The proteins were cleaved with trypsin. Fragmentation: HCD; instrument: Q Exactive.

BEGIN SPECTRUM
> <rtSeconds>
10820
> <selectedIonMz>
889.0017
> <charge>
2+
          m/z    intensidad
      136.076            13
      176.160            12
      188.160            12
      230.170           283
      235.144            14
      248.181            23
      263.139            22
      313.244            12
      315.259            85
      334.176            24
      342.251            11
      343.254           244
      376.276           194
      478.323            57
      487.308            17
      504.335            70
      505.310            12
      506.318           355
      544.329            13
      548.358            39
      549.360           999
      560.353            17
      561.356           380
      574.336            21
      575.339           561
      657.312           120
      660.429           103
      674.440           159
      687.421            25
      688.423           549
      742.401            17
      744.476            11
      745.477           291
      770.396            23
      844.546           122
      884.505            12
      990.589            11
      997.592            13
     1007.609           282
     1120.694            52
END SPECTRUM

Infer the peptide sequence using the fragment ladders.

The precursor ion (m/z 889.0017, charge 2+) has a neutral mass of 1775.989 Da.

y ladder, read from the C-terminal end, beginning with water plus a proton (19.018):
y1 376.276: +357.258 = K(+229.16)
y2 504.335: +128.059 = Q
y3 561.356: +57.021 = G
y4 674.440: +113.084 = L/I
y5 745.477: +71.037 = A
y6 844.546: +99.069 = V
y7 1007.609: +163.063 = Y
y8 1120.694: +113.085 = L/I
The last y ion falls 656.30 short of MH+, which corresponds to a stretch that the mass alone does not identify

b ladder as read from the N-terminus, with a proton (1.007) as the base:
b1 343.254: +342.247 = L/I with the terminal +229.16
b2 506.318: +163.064 = Y
b3 657.312: +150.994 = C(+47.98)
b4 770.396: +113.084 = L/I

The peptide matched here is (tmt)-LYC(triox)IYVAIGQK(tmt); its mass is calculated as 1775.990 Da. The ladders do not distinguish L from I.

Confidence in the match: 90%
Peak identities:
| m/z | ion |
|---|---|
| 136.076 | immonium Y |
| 230.170 | intact tag |
| 235.144 | YV-CO internal |
| 263.139 | YV internal |
| 315.259 | a1 |
| 334.176 | YVA internal |
| 343.254 | b1 |
| 376.276 | y1 |
| 478.323 | a2 |
| 487.308 | y2-NH3 |
| 504.335 | y2 |
| 506.318 | b2 |
| 544.329 | y3-NH3 |
| 561.356 | y3 |
| 657.312 | b3 |
| 674.440 | y4 |
| 742.401 | a4 |
| 745.477 | y5 |
| 770.396 | b4 |
| 844.546 | y6 |
| 990.589 | y7-NH3 |
| 1007.609 | y7 |
| 1120.694 | y8 |